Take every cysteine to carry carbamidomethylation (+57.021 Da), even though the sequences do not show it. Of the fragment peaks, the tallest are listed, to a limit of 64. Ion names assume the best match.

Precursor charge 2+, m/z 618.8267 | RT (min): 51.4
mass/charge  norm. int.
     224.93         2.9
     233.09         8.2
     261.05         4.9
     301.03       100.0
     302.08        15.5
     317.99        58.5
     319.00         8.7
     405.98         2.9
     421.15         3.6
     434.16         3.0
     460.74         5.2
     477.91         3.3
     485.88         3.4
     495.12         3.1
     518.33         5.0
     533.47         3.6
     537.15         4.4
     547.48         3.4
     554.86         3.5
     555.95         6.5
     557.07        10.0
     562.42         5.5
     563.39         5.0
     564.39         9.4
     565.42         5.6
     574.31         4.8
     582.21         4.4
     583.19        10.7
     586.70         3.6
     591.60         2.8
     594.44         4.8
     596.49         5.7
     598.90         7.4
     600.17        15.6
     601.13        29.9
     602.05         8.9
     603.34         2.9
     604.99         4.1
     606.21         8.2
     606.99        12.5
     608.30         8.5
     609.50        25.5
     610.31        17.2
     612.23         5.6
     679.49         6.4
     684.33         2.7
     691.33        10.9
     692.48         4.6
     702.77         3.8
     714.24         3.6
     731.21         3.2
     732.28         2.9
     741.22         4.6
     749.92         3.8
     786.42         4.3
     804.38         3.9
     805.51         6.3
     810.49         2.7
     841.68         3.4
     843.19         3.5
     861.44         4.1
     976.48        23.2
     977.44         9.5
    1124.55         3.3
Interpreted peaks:
- a2, 233.09
- b2, 261.05
- y4, 434.16
- a5, 518.33
- y6, 691.33
- y6 isotope, 692.48
- y7, 804.38
- y8, 861.44
- y9, 976.48
- y9 isotope, 977.44
Likeliest peptide: IFDGIQESISK
Match confidence: very strong
Alternatives: n/a
Precursor mass error: -0.7 ppm; Bonds covered: 5 of 10; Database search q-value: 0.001; Measured neutral mass: 1235.639 Da; Order taken from the database: I1-F2, Q6-E7, S8-K11

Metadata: For digestion, trypsin was used. Frag. method: CID. Fragment masses are of low resolution, good to about 0.5 m/z.